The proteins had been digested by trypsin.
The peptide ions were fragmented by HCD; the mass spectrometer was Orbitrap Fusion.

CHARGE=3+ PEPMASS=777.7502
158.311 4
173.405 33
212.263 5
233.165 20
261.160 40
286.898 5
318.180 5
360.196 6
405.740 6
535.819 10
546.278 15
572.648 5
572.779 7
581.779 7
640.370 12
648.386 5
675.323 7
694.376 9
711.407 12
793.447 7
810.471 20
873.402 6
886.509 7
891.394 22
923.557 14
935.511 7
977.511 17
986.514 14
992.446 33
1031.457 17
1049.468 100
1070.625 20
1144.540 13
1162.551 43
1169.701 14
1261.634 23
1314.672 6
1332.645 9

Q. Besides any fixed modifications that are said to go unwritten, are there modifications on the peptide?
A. No.

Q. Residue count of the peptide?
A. 21 amino acid residues.

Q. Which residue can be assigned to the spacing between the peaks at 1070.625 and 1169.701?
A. The interval measures 99.076 and matches valine (V), residue mass 99.068.

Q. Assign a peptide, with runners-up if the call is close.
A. LFVPTLTNLAVIGTDTEWGQR, high, 99%

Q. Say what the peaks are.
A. y3 = 360.20 | y4 = 546.28 | y5 = 675.32 | y7 = 891.39 | y8 = 992.45 | y9 = 1049.47 | y10 = 1162.55 | y10^2+ = 581.78 | y11 = 1261.63 | y12 = 1332.65 | y18^2+ = 986.51 | b2 = 261.16 | b8 = 886.51 | b10 = 1070.63 | b11 = 1169.70 | y9-18 = 1031.46 | y10-18 = 1144.54 | y10-18^2+ = 572.78 | y18-18^2+ = 977.51 | a2 = 233.17 | internal-PTLTNL = 640.37

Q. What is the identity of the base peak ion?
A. Peak at m/z 1049.468, assigned y9: the last 9 residues (GTDTEWGQR), charge 1+.

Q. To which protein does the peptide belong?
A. UDP-N-acetylmuramyl-tripeptide synthetase (murE1, A0A0D8FYN7), residues 241 to 261.

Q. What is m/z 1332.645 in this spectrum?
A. At m/z 1332.645: y12, corresponding to the last 12 residues (AVIGTDTEWGQR), charge 1+.

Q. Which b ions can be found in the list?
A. b2, b8, b10 and b11.